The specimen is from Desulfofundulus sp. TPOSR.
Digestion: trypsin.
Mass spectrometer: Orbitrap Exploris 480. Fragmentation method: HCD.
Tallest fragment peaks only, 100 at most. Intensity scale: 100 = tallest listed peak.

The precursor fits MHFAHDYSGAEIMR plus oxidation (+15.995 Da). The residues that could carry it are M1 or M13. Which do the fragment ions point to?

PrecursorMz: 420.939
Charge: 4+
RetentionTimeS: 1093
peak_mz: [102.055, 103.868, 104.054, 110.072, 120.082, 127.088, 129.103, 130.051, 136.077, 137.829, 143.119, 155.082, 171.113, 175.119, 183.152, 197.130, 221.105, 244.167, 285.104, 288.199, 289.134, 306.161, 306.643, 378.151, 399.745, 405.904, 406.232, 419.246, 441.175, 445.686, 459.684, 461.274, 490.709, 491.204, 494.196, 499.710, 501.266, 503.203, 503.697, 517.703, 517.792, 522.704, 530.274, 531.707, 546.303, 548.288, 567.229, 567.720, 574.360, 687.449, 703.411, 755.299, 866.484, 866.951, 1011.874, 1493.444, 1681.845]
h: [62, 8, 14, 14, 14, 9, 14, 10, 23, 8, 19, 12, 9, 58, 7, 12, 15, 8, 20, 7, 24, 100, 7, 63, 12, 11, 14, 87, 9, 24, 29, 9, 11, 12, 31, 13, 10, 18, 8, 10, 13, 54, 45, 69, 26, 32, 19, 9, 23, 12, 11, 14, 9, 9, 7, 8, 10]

M1 fits y(2) at 306.161, y(3) at 419.246 and b(9)++ at 531.707; the alternative, M13, fails to. Position of the modification: M1. Written out: M(ox)HFAHDYSGAEIMR.

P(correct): 0.99
Fragment annotation:
175.119: y(1)
306.161: y(2)
419.246: y(3)
548.288: y(4)
285.104: b(2)
503.203: b(4)
755.299: b(6)
378.151: b(6)++
459.684: b(7)++
531.707: b(9)++
567.229: b(10)++
289.134: y(2)-NH3
530.274: y(4)-H2O
221.105: b(2)-CH4SO
494.196: b(8)-H2O++
522.704: b(9)-H2O++
102.055: Imm-E
104.054: Imm-M
110.072: Imm-H
120.082: Imm-F
136.077: Imm-Y